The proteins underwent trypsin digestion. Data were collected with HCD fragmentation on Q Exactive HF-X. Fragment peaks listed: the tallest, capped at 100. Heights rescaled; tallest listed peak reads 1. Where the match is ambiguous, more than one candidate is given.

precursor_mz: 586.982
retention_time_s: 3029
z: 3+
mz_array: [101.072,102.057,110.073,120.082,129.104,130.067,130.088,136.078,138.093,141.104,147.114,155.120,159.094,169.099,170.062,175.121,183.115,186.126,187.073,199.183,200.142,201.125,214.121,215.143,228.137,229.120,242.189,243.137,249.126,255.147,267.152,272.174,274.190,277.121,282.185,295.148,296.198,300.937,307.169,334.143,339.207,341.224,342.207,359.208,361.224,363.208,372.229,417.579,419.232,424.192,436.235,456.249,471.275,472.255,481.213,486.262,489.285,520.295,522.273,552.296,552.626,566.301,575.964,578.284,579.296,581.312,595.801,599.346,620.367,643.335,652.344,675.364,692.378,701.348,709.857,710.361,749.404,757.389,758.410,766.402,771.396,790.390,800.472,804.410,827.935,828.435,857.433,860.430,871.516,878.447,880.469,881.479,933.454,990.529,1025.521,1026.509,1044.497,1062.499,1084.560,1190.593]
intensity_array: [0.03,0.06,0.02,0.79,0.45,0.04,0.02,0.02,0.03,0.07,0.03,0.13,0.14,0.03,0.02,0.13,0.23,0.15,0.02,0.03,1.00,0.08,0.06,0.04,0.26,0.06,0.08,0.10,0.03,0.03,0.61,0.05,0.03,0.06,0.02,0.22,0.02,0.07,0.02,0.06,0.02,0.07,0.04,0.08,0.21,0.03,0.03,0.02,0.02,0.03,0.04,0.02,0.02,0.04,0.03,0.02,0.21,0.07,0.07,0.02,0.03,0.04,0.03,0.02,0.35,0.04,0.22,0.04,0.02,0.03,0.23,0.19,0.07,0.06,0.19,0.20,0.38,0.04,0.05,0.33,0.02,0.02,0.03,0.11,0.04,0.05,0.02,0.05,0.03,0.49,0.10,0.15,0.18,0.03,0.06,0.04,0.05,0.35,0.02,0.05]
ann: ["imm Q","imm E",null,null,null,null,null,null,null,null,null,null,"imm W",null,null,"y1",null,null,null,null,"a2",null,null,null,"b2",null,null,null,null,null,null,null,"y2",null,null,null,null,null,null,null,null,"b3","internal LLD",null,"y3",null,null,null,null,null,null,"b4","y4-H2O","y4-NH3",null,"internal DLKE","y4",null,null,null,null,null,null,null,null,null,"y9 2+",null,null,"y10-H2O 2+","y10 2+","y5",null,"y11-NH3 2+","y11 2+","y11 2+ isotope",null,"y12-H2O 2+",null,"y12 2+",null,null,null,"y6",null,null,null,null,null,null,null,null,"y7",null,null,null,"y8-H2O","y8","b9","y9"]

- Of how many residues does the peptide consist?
  14 residues long.

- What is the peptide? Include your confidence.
  NLLDLKEEEWQSVR
Est. probability: 99%
Probable co-eluting peptide: FFEGLGYSPR/2 at m/z 586.80, with 272.17 is y2, 295.15 is b2, 359.21 is y3, 424.19 is b3, 481.21 is b4, 522.27 is y4, 579.30 is y5, 692.38 is y6, 749.40 is y7, 878.45 is y8, 1025.52 is y9